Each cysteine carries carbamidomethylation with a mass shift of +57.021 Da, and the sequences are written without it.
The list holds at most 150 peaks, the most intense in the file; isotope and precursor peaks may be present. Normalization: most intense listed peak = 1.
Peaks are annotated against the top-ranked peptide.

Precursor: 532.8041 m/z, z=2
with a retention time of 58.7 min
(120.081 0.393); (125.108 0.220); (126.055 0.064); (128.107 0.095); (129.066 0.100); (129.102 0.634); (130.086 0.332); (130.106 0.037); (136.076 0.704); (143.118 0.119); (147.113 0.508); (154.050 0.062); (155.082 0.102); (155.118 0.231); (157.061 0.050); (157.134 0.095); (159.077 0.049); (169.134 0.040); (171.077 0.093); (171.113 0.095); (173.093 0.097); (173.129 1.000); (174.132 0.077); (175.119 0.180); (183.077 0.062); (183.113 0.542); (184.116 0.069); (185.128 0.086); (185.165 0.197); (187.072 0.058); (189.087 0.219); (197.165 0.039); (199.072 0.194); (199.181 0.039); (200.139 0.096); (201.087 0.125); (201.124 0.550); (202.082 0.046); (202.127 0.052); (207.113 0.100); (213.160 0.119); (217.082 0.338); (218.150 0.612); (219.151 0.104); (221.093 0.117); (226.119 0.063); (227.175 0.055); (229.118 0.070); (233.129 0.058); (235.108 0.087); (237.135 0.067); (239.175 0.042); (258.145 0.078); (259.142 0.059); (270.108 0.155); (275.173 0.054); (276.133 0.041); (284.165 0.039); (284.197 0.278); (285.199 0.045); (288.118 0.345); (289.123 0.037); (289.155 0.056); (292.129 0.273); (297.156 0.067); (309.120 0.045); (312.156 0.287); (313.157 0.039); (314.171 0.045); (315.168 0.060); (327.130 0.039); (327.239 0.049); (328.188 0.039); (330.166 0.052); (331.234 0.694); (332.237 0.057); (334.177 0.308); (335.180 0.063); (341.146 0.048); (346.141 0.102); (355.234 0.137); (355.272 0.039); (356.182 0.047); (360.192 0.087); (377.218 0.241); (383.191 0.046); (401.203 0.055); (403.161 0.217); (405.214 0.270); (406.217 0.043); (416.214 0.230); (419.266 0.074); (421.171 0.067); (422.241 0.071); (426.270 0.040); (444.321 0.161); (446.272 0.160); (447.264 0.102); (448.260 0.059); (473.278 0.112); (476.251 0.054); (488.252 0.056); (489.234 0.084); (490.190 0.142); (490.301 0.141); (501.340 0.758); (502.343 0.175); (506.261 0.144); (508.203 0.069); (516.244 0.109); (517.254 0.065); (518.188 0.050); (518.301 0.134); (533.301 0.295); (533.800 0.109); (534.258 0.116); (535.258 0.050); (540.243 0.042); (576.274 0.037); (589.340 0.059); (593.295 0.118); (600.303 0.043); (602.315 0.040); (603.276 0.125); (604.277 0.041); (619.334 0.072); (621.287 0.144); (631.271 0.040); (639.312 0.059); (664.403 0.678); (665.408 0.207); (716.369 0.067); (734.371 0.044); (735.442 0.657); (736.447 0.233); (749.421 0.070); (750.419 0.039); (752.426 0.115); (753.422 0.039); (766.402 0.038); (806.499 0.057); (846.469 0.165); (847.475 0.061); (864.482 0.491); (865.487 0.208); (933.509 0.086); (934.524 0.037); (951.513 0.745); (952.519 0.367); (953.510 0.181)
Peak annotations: 147.113 is y1 +K, 218.150 is y2 +A, 331.234 is y3 +L, 444.321 is y4 +L, 501.340 is y5 +G, 664.403 is y6 +Y, 735.442 is y7 +A, 864.482 is y8 +E, 951.513 is y9 +S, 201.124 is b2 +LS, 330.166 is b3 +E, 401.203 is b4 +A, 621.287 is b6 +YG, 734.371 is b7 +L, 129.102 is y1-18, 130.086 is y1-17, 200.139 is y2-18, 846.469 is y8-18, 933.509 is y9-18, 183.113 is b2-18, 312.156 is b3-18, 383.191 is b4-18, 603.276 is b6-18, 716.369 is b7-18, 173.129 is a2, 593.295 is a6, 143.118 is int. GL-28, 157.134 is int. LA-28, 171.113 is int. GL, 173.093 is int. EA-28, 183.077 is int. EA-18, 185.128 is int. LA, 189.087 is int. SE-28, 199.072 is int. SE-18, 199.181 is int. LL-28, 201.087 is int. EA, 207.113 is int. AY-28, 217.082 is int. SE, 221.093 is int. YG, 227.175 is int. LL, 235.108 is int. AY, 270.108 is int. SEA-18, 284.197 is int. GLL, 288.118 is int. SEA, 292.129 is int. AYG, 334.177 is int. YGL, 355.234 is int. GLLA, 405.214 is int. AYGL, 421.171 is int. EAYG, 447.264 is int. YGLL, 136.076 is imm(Y), 130.106 is y1-18+i, 174.132 is a2+i, 184.116 is b2-18+i, 202.127 is b2+i, 285.199 is int. GLL+i, 289.123 is int. SEA+i, 313.157 is b3-18+i, 332.237 is y3+i, 335.180 is int. YGL+i, 406.217 is int. AYGL+i, 502.343 is y5+i, 604.277 is b6-18+i, 665.408 is y6+i, 736.447 is y7+i, 847.475 is y8-18+i, 865.487 is y8+i, 952.519 is y9+i
First choice: LSEAYGLLAK
Certainty: 99%
Could also be: n/a
Formula: C49H81N11O15
Theoretical neutral mass: 1063.5914 Da
Intensity explained: 68%
Bond coverage: 9 of 9
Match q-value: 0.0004
Measured neutral mass: 1063.594 Da
Order not shown by the fragments: none

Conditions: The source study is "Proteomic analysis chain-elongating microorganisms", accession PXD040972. Conditions of this sample: organism: Clostridium kluyveri-dominated enrichment culture; material: cell pellet; medium: mineral medium. The peptides result from digestion with trypsin. MS2 spectra: HCD, acquired on Q Exactive.